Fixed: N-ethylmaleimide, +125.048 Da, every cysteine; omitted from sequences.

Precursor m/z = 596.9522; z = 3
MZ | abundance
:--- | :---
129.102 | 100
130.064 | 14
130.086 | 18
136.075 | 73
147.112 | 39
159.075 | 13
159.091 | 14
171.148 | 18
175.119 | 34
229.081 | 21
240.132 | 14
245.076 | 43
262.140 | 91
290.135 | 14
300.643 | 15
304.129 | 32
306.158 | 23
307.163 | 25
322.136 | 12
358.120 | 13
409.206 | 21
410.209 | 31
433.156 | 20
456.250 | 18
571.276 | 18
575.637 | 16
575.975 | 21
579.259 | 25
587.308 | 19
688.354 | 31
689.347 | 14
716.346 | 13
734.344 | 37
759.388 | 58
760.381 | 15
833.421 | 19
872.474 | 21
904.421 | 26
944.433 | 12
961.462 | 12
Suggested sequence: [Acetyl]-ADEVNEKQVYDAHTK, 0.99
Calculated mass: 1787.8326 Da; Bonds covered: 8 of 14; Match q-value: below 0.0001
Assigned peaks:
| m/z | ion |
|---|---|
| 129.102 | y1-H2O |
| 130.086 | y1-NH3 |
| 136.075 | Imm-Y |
| 147.112 | y1 |
| 229.081 | b2 |
| 358.120 | b3 |
| 456.250 | y4 |
| 571.276 | y5 |
| 716.346 | y6-H2O |
| 734.344 | y6 |
| 833.421 | y7 |
| 944.433 | y8-NH3 |
| 961.462 | y8 |

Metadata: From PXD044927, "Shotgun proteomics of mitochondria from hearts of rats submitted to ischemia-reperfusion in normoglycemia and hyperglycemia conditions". The biological material was derived from Rattus norvegicus. Sample conditions: material: cardiac mitochondria; treatment: ex vivo ischemia-reperfusion; medium: hyperglycemic Krebs-Henseleit buffer. The protein sample was treated with trypsin for digestion. The experiment used Q Exactive HF as its mass spectrometer.